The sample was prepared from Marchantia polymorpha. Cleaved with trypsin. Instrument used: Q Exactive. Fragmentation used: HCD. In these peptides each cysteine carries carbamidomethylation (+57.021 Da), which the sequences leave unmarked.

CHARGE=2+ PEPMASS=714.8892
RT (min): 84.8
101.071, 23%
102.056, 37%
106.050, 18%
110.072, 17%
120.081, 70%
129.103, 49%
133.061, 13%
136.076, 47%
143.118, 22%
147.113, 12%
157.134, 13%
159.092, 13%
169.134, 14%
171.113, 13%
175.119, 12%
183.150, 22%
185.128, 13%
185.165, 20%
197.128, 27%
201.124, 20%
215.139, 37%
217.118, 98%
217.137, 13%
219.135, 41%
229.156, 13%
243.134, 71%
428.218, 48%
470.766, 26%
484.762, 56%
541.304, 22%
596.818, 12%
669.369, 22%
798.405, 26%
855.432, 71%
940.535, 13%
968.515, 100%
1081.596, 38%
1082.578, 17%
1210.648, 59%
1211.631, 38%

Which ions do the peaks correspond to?
y(1)+: 106.05
y(2)+: 219.14
b(6)+: 669.37
b(7)+: 798.41
b(8)+: 855.43
b(8)++: 428.22
b(9)+: 968.52
b(9)++: 484.76
b(10)+: 1081.60
b(10)++: 541.30
b(11)+: 1210.65
y(2)-H2O+: 201.12
b(11)-H2O++: 596.82
a(1)+: 101.07
internal GL-CO: 143.12
internal AL-CO: 157.13
internal GL: 171.11
internal AL: 185.13
internal LE-CO: 215.14
internal LE: 243.13
imm E: 102.06

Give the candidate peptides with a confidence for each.
* QRAEALEGLLELS - 0.99

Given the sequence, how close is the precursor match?
The calculated m/z is 714.8883, so the error is +1.3 ppm.

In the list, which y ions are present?
y1 and y2.